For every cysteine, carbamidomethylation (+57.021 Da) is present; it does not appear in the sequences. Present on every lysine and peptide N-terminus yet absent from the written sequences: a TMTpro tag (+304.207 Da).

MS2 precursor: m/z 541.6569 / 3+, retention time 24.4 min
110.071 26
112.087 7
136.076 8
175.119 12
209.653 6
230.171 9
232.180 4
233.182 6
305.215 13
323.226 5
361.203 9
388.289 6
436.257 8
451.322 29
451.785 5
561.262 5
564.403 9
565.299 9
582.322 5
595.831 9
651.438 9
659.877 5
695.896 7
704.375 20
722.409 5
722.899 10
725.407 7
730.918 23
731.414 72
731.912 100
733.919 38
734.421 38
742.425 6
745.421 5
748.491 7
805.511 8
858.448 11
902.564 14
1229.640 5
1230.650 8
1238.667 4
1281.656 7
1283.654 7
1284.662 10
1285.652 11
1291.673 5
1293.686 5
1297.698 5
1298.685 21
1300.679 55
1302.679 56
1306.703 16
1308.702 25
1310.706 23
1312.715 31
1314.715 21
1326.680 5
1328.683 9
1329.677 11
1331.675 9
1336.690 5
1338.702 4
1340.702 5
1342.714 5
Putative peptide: MERPGPSLK
Est. probability: 90%
Alternatives: none
Mods: only the fixed ones | Molecular formula: C59[13C]14H125N15[15N]4O19S | Monoisotopic mass: 1621.9471 Da | Matched intensity: 17% | Order not shown by the fragments: none
Annotation: 112.09 is imm R-NH3, 305.22 is cleaved tag, 361.20 is b(3)^2, 436.26 is b(1), 451.32 is y(1), 451.79 is y(6)^2, 564.40 is y(2), 565.30 is b(2), 651.44 is y(3), 704.38 is b(3)-NH3, 748.49 is y(4), 805.51 is y(5), 858.45 is b(5)-NH3, 902.56 is y(6)

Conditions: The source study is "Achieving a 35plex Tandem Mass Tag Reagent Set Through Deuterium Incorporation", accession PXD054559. The specimen is from Homo sapiens. Sample conditions: material: cells. The digesting enzyme was trypsin. Fragment ions were generated by HCD.